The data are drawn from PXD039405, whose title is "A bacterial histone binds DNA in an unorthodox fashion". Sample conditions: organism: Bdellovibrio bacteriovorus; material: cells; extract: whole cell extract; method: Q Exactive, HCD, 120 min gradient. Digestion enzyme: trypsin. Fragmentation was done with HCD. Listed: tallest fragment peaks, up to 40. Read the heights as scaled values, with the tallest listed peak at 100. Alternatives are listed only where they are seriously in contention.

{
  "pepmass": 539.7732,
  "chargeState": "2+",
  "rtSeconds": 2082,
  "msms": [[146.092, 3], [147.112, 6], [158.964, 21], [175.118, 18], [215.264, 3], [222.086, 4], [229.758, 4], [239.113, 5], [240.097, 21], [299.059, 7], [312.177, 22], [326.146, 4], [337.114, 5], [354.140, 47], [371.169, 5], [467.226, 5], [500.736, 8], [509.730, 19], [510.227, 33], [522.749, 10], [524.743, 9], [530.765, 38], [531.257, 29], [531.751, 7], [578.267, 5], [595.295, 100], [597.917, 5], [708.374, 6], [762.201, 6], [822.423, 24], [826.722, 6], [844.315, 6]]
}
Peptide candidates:
* QQNLPGEHR 99%
Elemental formula: C44H71N17O15 | Monoisotopic mass: 1077.5316 Da | Explained intensity: 66% | Bond coverage: 5 of 8 | Protein's organism: Bdellovibrio bacteriovorus | Neutral mass: 1077.532 Da | Residues whose order the peaks leave open: P5-E7
Assignments:
- y1, 175.118
- b2-18, 239.113
- b2-17, 240.097
- y2, 312.177
- b3-17, 354.140
- b3, 371.169
- b4-17, 467.226
- prec-18^2+, 530.765
- prec-17^2+, 531.257
- y5-17, 578.267
- y5, 595.295
- y6, 708.374
- y7, 822.423